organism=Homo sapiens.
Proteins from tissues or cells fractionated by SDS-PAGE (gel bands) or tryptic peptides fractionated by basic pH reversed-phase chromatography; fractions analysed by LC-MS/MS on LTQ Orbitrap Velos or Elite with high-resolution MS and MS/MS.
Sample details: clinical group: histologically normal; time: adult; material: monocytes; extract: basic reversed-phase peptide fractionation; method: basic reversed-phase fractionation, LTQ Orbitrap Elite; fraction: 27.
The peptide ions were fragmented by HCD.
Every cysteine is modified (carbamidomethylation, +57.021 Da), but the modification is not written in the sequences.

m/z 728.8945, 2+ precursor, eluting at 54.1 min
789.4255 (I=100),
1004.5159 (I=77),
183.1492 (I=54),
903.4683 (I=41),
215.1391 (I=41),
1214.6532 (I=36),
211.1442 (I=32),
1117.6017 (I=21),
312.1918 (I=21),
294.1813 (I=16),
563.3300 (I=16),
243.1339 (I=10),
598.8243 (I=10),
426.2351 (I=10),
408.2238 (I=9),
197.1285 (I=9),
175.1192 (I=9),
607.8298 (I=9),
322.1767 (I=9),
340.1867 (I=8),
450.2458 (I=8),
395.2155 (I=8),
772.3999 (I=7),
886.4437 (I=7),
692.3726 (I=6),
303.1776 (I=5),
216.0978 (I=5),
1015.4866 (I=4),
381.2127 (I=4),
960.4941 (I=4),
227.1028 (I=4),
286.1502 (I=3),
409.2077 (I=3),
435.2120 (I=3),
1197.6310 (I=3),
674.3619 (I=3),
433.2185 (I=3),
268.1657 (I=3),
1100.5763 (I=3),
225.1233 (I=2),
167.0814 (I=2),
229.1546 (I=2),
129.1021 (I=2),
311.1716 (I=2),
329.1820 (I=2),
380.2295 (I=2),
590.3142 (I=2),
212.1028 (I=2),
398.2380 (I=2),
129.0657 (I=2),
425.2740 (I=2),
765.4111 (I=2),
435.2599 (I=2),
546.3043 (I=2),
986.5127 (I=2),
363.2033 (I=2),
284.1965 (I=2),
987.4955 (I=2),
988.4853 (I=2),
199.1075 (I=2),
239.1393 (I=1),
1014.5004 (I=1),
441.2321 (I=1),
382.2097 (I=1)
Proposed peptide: ELPLTNPELFQR, probability 99%
Elemental formula: C66H105N17O20; Theoretical neutral mass: 1455.7722 Da; Mass error: +1.6 ppm; Protein match: 26S proteasome regulatory subunit 10B (PSMC6, P62333); Position in protein: 150-161; Organism: Homo sapiens; Precursor neutral mass: 1455.774 Da; Stretches of unproven order: E1-L2
Fragment annotation: y1 = 175.1192, y2 = 303.1776, y3 = 450.2458, y4 = 563.3300, y5 = 692.3726, y6 = 789.4255, y6(2+) = 395.2155, y7 = 903.4683, y8 = 1004.5159, y9 = 1117.6017, y10 = 1214.6532, y10(2+) = 607.8298, b2 = 243.1339, b3 = 340.1867, b7 = 765.4111, y2-NH3 = 286.1502, y3-NH3 = 433.2185, y4-NH3 = 546.3043, y5-H2O = 674.3619, y6-NH3 = 772.3999, y7-NH3 = 886.4437, y8-H2O = 986.5127, y8-NH3 = 987.4955, y9-NH3 = 1100.5763, y10-NH3 = 1197.6310, y10-H2O(2+) = 598.8243, b2-H2O = 225.1233, b3-H2O = 322.1767, b4-H2O = 435.2599, a2 = 215.1391, a3 = 312.1918, internal LP-CO = 183.1492, internal PE-CO = 199.1075, internal LP = 211.1442, internal NP = 212.1028, internal TN = 216.0978, internal PE = 227.1028, internal LTN-H2O = 311.1716, internal LTN = 329.1820, internal LPLT = 425.2740, internal PLTN = 426.2351